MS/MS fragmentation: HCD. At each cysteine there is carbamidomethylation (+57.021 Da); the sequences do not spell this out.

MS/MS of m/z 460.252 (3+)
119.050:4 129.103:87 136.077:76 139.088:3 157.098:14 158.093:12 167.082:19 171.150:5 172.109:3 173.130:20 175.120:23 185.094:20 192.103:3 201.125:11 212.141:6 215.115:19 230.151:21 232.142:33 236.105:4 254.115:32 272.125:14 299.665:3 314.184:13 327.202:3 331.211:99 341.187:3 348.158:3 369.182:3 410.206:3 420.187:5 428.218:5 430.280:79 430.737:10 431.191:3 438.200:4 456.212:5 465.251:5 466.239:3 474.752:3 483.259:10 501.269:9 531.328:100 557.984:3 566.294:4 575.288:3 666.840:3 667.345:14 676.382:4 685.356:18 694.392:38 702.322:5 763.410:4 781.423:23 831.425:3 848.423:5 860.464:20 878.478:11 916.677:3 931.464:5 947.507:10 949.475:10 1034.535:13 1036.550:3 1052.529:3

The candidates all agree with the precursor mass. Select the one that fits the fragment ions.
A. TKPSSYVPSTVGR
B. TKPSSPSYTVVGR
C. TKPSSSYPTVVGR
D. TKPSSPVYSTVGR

Answer: B
b and y ions matched in the spectrum: 13 for A, 16 for B, 14 for C and 14 for D.

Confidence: 95%
Assignments:
y1 +R: 175.120
y2 +G: 232.142
y3 +V: 331.211
y4 +V: 430.280
y5 +T: 531.328
y6 +Y: 694.392
y7 +S: 781.423
y8 +P: 878.478
y9 2+ +S: 483.259
b2 +TK: 230.151
b3 +P: 327.202
b5 +SS: 501.269
b6 2+ +P: 299.665
b7 +S: 685.356
b8 +Y: 848.423
b9 +T: 949.475
y1-NH3: 158.093
y2-NH3: 215.115
y3-NH3: 314.184
y6-H2O: 676.382
y7-H2O: 763.410
y8-H2O: 860.464
y8-H2O 2+: 430.737
y9-H2O: 947.507
y10-H2O: 1034.535
y11-H2O 2+: 566.294
b2-H2O: 212.141
b7-H2O: 667.345
b9-H2O: 931.464
internal VG-CO: 129.103
internal VG: 157.098
internal PS-H2O: 167.082
internal TV-CO: 173.130
internal PS: 185.094
internal TV: 201.125
internal PSS-H2O: 254.115
internal PSS: 272.125
internal PSY: 348.158
internal PSSPS: 456.212
imm. Y: 136.077